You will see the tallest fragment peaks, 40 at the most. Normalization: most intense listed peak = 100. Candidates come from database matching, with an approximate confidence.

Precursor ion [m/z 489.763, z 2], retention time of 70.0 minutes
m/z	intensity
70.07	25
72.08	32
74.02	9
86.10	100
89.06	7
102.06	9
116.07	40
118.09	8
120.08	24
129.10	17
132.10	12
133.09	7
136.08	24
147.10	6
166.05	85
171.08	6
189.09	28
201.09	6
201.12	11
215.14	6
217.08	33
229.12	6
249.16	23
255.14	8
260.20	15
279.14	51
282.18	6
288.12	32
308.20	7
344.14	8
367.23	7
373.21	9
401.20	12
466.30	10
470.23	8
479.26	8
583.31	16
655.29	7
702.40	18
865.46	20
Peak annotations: 166.05 = y1, 279.14 = y2, 479.26 = y4, 217.08 = b2, 288.12 = b3, 401.20 = b4, 215.14 = y2-CH4SO, 583.31 = b6-H2O, 189.09 = a2, 373.21 = a4, 201.09 = int EA, 201.12 = int VT, 72.08 = imm. V, 86.10 = imm. L/I, 102.06 = imm. E
Possible peptides:
- SEAIVTVIM(ox), 99%
PTMs: oxidation on M9
Bonds covered: 6 of 8
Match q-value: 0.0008
Source protein: Transmembrane protein 69 (TMEM69, Q5SWH9)
Position in protein: 183-191
Neutral mass: 977.511 Da
Residues the ladder does not order: S1-E2, T6-V7

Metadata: The sample material stems from Homo sapiens. Recorded for this sample: strain: HMy2.C1R transfected with HLA-B*40:02; material: B lymphoblastoid cells; extract: HLA class I-bound peptides (W6/32 immunoaffinity, acid elution). Note that the peptides were measured with no protease digestion. Spectra were recorded on Q Exactive using HCD fragmentation.